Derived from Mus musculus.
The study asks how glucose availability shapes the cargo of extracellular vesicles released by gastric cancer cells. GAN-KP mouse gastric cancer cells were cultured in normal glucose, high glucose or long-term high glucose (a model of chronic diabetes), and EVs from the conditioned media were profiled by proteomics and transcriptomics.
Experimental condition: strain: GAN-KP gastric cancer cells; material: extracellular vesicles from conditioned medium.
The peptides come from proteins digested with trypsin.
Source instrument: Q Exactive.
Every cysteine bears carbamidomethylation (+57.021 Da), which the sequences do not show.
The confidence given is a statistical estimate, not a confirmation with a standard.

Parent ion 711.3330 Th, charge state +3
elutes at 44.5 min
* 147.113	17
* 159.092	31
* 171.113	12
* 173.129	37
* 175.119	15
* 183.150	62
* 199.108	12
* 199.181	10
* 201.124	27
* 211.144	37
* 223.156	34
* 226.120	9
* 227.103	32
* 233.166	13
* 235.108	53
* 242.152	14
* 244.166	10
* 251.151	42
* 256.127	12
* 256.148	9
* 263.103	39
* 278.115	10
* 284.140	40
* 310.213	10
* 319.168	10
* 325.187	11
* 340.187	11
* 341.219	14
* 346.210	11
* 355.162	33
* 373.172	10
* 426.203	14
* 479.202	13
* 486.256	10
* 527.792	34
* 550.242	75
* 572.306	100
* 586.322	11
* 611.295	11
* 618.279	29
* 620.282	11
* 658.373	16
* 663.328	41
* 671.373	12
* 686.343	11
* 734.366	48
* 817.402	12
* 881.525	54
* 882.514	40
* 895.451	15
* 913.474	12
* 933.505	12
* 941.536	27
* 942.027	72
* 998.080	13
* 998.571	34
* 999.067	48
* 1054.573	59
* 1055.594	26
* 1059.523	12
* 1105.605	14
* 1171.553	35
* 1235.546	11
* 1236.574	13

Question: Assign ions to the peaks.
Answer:
m/z 159.092: imm W
m/z 171.113: b2
m/z 175.119: y1
m/z 319.168: y3
m/z 355.162: b4-H2O
m/z 373.172: b4
m/z 479.202: y4
m/z 486.256: b5
m/z 550.242: y5
m/z 618.279: y11(2+)
m/z 663.328: y6
m/z 734.366: y7
m/z 817.402: y8-CH4SO
m/z 1171.553: y11-CH4SO
m/z 1235.546: y11

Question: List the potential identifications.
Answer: GLSDLQPWPEQM(ox)AIACGSR
How sure: confident